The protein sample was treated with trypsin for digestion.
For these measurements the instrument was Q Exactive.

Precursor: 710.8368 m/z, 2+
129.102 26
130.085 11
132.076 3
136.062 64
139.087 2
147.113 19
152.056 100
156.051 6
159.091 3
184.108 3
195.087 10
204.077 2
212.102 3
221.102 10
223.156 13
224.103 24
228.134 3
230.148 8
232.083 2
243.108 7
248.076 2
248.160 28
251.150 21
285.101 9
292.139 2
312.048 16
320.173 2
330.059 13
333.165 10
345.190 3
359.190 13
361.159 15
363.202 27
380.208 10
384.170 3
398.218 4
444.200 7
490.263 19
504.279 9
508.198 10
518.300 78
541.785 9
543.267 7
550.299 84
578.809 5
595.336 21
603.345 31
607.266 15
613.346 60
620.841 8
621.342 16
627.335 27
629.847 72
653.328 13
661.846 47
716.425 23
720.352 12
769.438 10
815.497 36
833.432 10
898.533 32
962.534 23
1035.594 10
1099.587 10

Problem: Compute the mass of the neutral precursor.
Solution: 1419.659 Da, from (m/z − 1.00728) × 2.

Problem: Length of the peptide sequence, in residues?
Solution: It has 12 residues.

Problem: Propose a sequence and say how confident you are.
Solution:
#1 S(+79.97)PGHM(+15.99)VILNQTK (99%)

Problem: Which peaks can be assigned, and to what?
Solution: y1-H2O = 129.102 | y1-NH3 = 130.085 | y1 = 147.113 | b3-H3PO4 = 224.103 | y2-H2O = 230.148 | y2 = 248.160 | internal-PGH = 292.139 | y3-NH3 = 359.190 | b4-H3PO4 = 361.159 | internal-HM(+15.99)V = 384.170 | y4 = 490.263 | b5-H3PO4 = 508.198 | y9-CH4SO++ = 518.300 | y9-NH3++ = 541.785 | y9++ = 550.299 | y10++ = 578.809 | y11-CH4SO++ = 595.336 | y5 = 603.345 | b6-H3PO4 = 607.266 | y11++ = 627.335 | prec-H3PO4++ = 661.846 | y6 = 716.425 | b7-H3PO4 = 720.352 | y7 = 815.497 | b8-H3PO4 = 833.432 | y8-CH4SO = 898.533 | y8 = 962.534 | y9-CH4SO = 1035.594 | y9 = 1099.587

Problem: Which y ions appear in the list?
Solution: y1, y2, y4, y5, y6, y7, y8, y9, y10 and y11.